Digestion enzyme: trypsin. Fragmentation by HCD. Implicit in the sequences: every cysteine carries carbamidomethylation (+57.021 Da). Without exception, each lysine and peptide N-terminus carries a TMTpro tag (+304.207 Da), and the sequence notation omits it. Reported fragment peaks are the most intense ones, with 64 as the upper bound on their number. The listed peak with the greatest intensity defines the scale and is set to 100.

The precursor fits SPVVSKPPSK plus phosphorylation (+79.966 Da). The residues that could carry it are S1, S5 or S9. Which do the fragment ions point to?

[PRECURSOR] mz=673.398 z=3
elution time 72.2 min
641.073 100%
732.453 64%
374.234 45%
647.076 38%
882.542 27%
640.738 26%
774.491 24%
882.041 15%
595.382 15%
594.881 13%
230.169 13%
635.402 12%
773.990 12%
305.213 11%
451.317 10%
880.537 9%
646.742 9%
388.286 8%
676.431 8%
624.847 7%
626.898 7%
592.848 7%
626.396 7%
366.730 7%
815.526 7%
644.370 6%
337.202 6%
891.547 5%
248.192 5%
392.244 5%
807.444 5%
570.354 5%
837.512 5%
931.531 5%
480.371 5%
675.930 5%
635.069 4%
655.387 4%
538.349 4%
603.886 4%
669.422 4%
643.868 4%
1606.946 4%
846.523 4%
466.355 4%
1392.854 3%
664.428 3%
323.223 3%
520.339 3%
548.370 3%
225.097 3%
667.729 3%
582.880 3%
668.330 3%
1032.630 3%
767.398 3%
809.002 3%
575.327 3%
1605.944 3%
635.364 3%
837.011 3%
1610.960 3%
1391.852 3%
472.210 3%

The signal assigned to y6++ at 626.396, y7++ at 675.930 and y9++ at 773.990 is compatible with S1 and not with S5. Agreement with y3+ at 635.402, y4+ at 732.453 and y9++ at 773.990 is found for S1 but not for S9. S1 is the modified position, so the peptide reads S[+79.9663]PVVSKPPSK.

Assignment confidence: near certain, 99%
Peak identities:
305.213  tag ion
366.730  y4++
451.317  y1+
472.210  b1+
520.339  y2-H2O+
538.349  y2+
570.354  b3-H3PO4+
582.880  y5++
594.881  b6-H3PO4++
595.382  b6-H3PO4++ iso1
626.396  y6++
626.898  y6++ iso1
635.402  y3+
640.738  p-H3PO4+++
643.868  b6++
644.370  b6++ iso1
668.330  b3+
669.422  b4-H3PO4+
675.930  y7++
732.453  y4+
767.398  b4+
773.990  y9++
815.526  internal PVVSK